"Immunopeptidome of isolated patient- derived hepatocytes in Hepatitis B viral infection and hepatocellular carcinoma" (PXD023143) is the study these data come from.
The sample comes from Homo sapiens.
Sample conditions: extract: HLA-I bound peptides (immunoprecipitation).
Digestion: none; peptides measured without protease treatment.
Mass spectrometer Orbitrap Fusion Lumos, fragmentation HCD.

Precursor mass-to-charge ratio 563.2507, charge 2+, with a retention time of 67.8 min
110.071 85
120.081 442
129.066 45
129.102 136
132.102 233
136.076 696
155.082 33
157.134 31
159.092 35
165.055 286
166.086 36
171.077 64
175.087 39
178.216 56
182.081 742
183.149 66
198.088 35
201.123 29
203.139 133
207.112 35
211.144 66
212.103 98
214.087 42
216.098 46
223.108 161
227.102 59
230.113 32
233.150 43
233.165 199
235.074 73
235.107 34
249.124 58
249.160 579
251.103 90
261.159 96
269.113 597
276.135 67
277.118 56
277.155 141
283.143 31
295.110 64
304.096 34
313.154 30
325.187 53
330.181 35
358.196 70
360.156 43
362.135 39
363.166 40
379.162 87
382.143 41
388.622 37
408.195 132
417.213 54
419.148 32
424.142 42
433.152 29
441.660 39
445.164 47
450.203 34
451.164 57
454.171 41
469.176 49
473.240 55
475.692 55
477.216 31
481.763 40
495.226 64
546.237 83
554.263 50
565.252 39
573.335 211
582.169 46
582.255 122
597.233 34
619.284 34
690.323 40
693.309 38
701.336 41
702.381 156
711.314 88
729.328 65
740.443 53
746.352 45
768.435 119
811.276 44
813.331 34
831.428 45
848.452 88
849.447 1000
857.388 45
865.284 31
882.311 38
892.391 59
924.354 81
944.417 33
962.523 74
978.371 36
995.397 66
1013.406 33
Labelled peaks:
120.081,F immonium
136.076,Y immonium
182.081,y(1)
233.165,a(2)
251.103,y(2)-H2O
261.159,b(2)
269.113,y(2)
363.166,SFQ internal
379.162,y(3)-H2O
382.143,FM[Oxidation]S internal
408.195,b(3)
469.176,FM[Oxidation]SS internal
477.216,b(4)-H2O
495.226,b(4)
554.263,a(5)
582.255,b(5)
701.336,a(6)
711.314,b(6)-H2O
729.328,b(6)
857.388,b(7)
944.417,b(8)
Rank 1: LFM[Oxidation]SSFQSY 99%
Modified residues: oxidation on M3 | Molecular formula: C52H72N10O16S | Calculated monoisotopic mass: 1124.4848 Da | Precursor error: +1.8 ppm | Cleavages seen: 7 of 8 | Neutral mass: 1124.487 Da